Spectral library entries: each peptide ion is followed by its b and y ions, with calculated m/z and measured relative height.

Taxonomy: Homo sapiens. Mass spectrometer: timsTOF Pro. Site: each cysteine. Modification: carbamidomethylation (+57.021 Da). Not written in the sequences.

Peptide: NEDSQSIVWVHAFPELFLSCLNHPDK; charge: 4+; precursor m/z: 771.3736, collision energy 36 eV
244.093 811 b2
262.140 905 y2
359.120 423 b3
359.193 870 y3
362.193 717 y6++
446.152 823 b4
485.724 870 y8++
496.251 928 y4
542.266 999 y9++
610.294 576 y5
615.800 811 y10++
648.304 658 b11++
661.242 611 b6
672.342 118 y11++
723.378 458 y6
785.390 599 y13++
858.924 599 y14++
870.405 717 b15++
873.395 282 b8
883.409 776 y7
894.443 517 y15++
926.947 846 b16++
962.972 529 y16++
970.441 576 y8
1000.481 470 b17++
1012.507 799 y17++
1083.525 646 y9
1105.546 681 y18++
1155.080 623 y19++
1211.622 141 y20++
1230.594 423 y10
1255.138 835 y21++

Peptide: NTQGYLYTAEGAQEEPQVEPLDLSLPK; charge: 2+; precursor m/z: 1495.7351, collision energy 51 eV
244.166 999 y2
357.250 741 y3
444.282 303 y4
557.366 382 y5
564.241 797 b5
672.393 270 y6
677.325 281 b6
840.389 606 b7
882.529 314 y8
1011.572 314 y9
1110.641 292 y10
1141.516 225 b10
1269.575 123 b12
1335.752 404 y12
1526.676 662 b14
1655.718 123 b15

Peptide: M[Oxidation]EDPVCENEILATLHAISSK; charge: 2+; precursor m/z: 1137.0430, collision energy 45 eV
234.145 999 y2
321.177 744 y3
392.112 235 b3
434.261 353 y4
489.165 548 b4
505.298 255 y5
588.233 519 b5
642.357 294 y6
748.264 235 b6
755.441 353 y7
856.489 215 y8
927.526 637 y9
991.350 108 b8
1040.610 548 y10
1120.392 343 b9
1153.694 98 y11
1282.737 196 y12
1396.779 450 y13

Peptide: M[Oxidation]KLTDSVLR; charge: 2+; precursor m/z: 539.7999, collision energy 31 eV
276.138 231 b2
389.222 482 b3
474.303 999 y4
490.269 90 b4
589.330 262 y5
605.296 227 b5
690.378 755 y6
692.328 134 b6
791.397 172 b7
803.462 979 y7
931.557 245 y8

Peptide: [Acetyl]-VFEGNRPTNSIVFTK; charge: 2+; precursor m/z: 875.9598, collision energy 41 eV
248.160 577 y2
395.229 999 y3
494.297 348 y4
607.381 329 y5
694.413 143 y6
745.363 329 b6
943.463 174 b8
1144.538 298 b10
1257.622 143 b11
1356.691 155 b12

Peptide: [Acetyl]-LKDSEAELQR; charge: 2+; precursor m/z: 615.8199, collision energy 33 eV
284.197 148 b2
303.178 151 y2
399.224 176 b3
416.262 70 y3
486.256 79 b4
545.304 197 y4
615.298 166 b5
616.341 551 y5
686.336 67 b6
745.384 312 y6
815.378 145 b7
832.416 339 y7
947.443 999 y8
1075.538 160 y9

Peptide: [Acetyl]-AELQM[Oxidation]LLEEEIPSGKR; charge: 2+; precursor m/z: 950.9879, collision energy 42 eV
243.098 192 b2
356.182 368 b3
360.235 176 y3
484.240 344 b4
544.320 999 y5
631.276 252 b5
657.404 200 y6
744.360 699 b6
786.447 180 y7
857.444 260 b7
915.489 212 y8
986.486 332 b8
1044.532 84 y9
1115.529 104 b9
1157.616 240 y10
1270.700 156 y11
1417.736 104 y12
1545.794 136 y13

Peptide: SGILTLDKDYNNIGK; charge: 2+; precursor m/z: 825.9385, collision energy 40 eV
204.134 311 y2
258.145 999 b3
317.218 355 y3
371.229 455 b4
431.261 544 y4
472.277 855 b5
545.304 677 y5
585.361 721 b6
700.388 744 b7
708.367 300 y6
823.394 122 y7
943.509 455 b9
951.489 677 y8
1066.516 943 y9
1106.573 377 b10
1179.600 666 y10
1280.648 899 y11
1334.659 111 b12
1393.732 400 y12
1447.743 444 b13